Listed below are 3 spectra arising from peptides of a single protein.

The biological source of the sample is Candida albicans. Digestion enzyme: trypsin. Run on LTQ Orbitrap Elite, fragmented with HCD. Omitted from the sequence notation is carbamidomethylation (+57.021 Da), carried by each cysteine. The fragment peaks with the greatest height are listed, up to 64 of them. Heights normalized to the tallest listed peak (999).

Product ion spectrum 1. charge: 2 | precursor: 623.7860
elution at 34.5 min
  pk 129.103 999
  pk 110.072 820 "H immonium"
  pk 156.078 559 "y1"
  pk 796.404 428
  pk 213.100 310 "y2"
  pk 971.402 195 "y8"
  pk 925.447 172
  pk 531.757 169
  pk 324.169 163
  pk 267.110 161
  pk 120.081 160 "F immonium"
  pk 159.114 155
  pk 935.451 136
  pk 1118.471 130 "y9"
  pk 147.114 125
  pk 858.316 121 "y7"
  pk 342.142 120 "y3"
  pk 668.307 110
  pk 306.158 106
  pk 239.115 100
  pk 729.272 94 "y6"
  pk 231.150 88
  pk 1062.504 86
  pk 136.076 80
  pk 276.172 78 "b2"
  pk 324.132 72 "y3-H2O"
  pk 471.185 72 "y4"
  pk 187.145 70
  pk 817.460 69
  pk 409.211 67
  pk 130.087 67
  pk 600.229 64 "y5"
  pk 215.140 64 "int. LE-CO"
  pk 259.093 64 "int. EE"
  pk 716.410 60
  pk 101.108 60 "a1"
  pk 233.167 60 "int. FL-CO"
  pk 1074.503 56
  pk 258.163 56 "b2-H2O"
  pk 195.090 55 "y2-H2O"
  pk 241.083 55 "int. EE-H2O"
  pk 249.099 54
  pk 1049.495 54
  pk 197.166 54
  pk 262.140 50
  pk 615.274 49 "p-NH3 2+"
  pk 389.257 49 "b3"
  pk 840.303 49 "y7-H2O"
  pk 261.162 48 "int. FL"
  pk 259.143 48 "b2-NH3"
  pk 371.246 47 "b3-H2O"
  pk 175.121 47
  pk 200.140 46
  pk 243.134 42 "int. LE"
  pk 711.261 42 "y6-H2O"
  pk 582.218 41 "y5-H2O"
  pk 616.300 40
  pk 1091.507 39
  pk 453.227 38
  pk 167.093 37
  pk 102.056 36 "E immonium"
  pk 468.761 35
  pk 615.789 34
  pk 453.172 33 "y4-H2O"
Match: KFLEEEEEGH
Assignment confidence: near certain

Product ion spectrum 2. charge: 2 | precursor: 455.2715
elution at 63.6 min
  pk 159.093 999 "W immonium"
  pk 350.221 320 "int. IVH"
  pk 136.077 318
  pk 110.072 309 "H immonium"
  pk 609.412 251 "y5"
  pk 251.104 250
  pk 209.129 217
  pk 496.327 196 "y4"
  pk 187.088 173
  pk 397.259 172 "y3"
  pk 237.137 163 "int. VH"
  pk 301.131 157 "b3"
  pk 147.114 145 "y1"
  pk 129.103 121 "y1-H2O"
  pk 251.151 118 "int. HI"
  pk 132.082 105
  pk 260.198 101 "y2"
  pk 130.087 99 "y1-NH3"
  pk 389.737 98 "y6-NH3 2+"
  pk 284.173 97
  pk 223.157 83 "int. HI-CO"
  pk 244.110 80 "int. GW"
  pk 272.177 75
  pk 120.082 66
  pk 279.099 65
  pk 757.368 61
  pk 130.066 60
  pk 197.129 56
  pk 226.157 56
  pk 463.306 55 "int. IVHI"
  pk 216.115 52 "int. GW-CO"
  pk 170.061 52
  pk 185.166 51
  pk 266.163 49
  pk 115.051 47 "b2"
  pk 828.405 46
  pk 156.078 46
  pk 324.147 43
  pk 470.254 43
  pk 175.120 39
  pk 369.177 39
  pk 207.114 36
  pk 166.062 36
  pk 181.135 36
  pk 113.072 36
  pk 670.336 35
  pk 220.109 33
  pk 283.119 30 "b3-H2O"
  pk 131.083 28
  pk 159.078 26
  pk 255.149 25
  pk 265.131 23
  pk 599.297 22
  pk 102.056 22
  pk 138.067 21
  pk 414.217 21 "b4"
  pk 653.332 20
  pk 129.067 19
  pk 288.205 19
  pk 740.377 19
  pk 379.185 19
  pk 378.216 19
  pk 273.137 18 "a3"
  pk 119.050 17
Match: GGWIVHIK
Assignment confidence: near certain

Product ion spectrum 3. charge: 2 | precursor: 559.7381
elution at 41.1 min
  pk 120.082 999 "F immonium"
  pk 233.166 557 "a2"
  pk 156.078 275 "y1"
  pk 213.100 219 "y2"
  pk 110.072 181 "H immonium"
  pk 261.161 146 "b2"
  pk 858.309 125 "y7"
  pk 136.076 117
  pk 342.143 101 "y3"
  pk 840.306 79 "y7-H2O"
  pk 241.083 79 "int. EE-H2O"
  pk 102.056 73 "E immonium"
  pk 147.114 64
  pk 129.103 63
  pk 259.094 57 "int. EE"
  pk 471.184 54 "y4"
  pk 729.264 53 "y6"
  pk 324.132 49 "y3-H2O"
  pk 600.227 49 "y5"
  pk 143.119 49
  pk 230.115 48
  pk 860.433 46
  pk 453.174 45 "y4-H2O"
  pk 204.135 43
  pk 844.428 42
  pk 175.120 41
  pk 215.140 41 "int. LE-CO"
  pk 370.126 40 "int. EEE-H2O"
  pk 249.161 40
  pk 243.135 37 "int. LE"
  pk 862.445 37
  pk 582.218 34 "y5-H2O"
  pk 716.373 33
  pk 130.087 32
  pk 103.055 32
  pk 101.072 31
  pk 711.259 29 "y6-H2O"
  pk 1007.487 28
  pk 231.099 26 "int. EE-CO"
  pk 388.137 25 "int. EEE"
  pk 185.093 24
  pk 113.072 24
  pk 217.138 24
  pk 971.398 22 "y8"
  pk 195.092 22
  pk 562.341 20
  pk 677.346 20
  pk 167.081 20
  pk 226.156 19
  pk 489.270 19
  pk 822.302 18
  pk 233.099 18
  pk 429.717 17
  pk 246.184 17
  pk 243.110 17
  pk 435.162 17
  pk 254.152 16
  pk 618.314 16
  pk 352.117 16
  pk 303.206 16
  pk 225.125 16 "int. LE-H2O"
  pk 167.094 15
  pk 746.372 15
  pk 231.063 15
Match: FLEEEEEGH
Assignment confidence: near certain

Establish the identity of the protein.
Glycine cleavage system H protein (GCV3, Q5AKX1).

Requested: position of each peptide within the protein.
GGWIVHIK (140-147), KFLEEEEEGH (168-177), FLEEEEEGH (169-177).

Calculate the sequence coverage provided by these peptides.
18 of 177 amino acid residues (10%).